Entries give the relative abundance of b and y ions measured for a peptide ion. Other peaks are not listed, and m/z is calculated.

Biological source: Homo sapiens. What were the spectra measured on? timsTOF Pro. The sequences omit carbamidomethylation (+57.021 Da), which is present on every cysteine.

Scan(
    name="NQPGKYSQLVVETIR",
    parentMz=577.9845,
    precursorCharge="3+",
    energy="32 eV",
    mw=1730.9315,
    mz_values=np.array([389.251, 518.293, 617.362, 716.430, 745.422, 829.514, 1207.668]),
    intensity_values=np.array([52, 100, 61, 69, 87, 41, 62]),
    ion=["y3", "y4", "y5", "y6", "y13 2+", "y7", "y10"]
)

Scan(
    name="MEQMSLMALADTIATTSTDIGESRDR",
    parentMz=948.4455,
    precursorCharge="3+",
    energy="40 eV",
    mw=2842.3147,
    mz_values=np.array([261.090, 389.149, 607.221, 669.318, 720.305, 832.427, 869.416, 904.935, 961.477, 996.995, 1062.516, 1119.057, 1162.574, 1228.094, 1292.123]),
    intensity_values=np.array([66, 89, 58, 100, 67, 63, 56, 59, 51, 6, 80, 61, 70, 42, 54]),
    ion=["b2", "b3", "b5", "y12 2+", "b6", "y7", "y16 2+", "y17 2+", "y18 2+", "y19 2+", "y20 2+", "y21 2+", "y22 2+", "y23 2+", "y24 2+"]
)

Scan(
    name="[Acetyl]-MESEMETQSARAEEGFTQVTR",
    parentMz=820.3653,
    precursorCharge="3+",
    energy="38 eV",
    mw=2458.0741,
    mz_values=np.array([276.167, 303.101, 375.235, 376.208, 390.133, 519.176, 604.341, 647.331, 650.216, 682.849, 726.365, 751.410, 790.395, 808.431, 840.919, 905.440, 937.474, 970.960, 1035.481, 1078.997, 1095.397, 1137.553, 1143.519]),
    intensity_values=np.array([42, 27, 46, 40, 58, 50, 26, 67, 41, 100, 60, 32, 48, 27, 35, 12, 25, 57, 54, 33, 40, 11, 31]),
    ion=["y2", "b2", "y3", "y6 2+", "b3", "b4", "y5", "y11 2+", "b5", "y12 2+", "y13 2+", "y6", "y14 2+", "y7", "y15 2+", "y16 2+", "y8", "y17 2+", "y18 2+", "y19 2+", "b9", "y10", "y20 2+"]
)

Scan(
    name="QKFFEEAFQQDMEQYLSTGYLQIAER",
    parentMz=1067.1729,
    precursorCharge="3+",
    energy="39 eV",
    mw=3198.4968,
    mz_values=np.array([304.162, 375.199, 488.283, 551.298, 569.299, 616.341, 642.306, 707.372, 729.425, 771.402, 829.861, 892.489, 893.891, 949.510, 1031.964, 1050.558, 1075.480, 1126.004, 1137.590, 1196.068, 1356.618]),
    intensity_values=np.array([78, 64, 61, 50, 81, 88, 75, 100, 21, 31, 58, 9, 53, 46, 58, 26, 12, 39, 42, 75, 78]),
    ion=["y2", "y3", "y4", "b4", "y10 2+", "y5", "b10 2+", "y12 2+", "y6", "y13 2+", "b13 2+", "y7", "b14 2+", "y8", "b16 2+", "y9", "b17 2+", "b18 2+", "y10", "y20 2+", "b22 2+"]
)

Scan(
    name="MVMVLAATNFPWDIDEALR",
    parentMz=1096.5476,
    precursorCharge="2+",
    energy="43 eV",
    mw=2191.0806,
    mz_values=np.array([359.240, 362.157, 461.225, 574.309, 603.310, 645.346, 716.383, 716.394, 817.431, 831.421, 931.474, 1078.542, 1114.553]),
    intensity_values=np.array([100, 90, 71, 59, 33, 62, 48, 54, 27, 51, 57, 20, 30]),
    ion=["y3", "b3", "b4", "b5", "y5", "b6", "b7", "y6", "b8", "y7", "b9", "b10", "y9"]
)

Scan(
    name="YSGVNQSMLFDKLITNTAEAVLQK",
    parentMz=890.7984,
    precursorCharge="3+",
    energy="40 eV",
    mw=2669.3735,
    mz_values=np.array([251.103, 388.255, 407.193, 521.235, 558.361, 649.294, 687.404, 742.366, 758.441, 772.438, 859.488, 867.367, 902.514, 906.453, 968.035, 973.531, 980.451, 1057.017, 1074.579, 1075.580, 1132.601, 1142.070, 1187.663, 1210.646]),
    intensity_values=np.array([59, 79, 78, 59, 40, 50, 69, 93, 91, 100, 62, 46, 73, 57, 62, 49, 27, 37, 72, 27, 83, 58, 98, 65]),
    ion=["b2", "y3", "b4", "b5", "y5", "b6", "y6", "b13 2+", "y7", "y14 2+", "y8", "b8", "y16 2+", "b16 2+", "y17 2+", "y9", "b9", "b19 2+", "y10", "y19 2+", "y20 2+", "b21 2+", "y11", "y22 2+"]
)

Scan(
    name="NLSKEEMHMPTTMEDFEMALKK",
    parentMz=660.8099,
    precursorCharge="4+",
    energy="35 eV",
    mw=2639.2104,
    mz_values=np.array([275.208, 485.227, 590.369, 599.273, 700.321, 701.346, 830.362, 866.480, 887.876, 969.446, 981.507, 1099.485, 1110.550]),
    intensity_values=np.array([95, 100, 48, 97, 56, 39, 76, 31, 73, 40, 70, 77, 79]),
    ion=["y2", "b8 2+", "y5", "b10 2+", "b12 2+", "b6", "b14 2+", "y7", "b15 2+", "b8", "y8", "y18 2+", "y9"]
)

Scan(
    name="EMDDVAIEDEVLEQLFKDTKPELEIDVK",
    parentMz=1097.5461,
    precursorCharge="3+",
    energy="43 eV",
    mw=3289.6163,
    mz_values=np.array([376.117, 590.213, 661.250, 774.334, 903.376, 942.514, 966.520, 1070.609, 1111.015, 1194.631, 1259.152, 1351.213, 1400.747]),
    intensity_values=np.array([52, 56, 74, 53, 59, 7, 100, 41, 52, 26, 65, 15, 53]),
    ion=["b3", "b5", "b6", "b7", "b8", "y8", "y16 2+", "y9", "b19 2+", "y20 2+", "y21 2+", "y23 2+", "y24 2+"]
)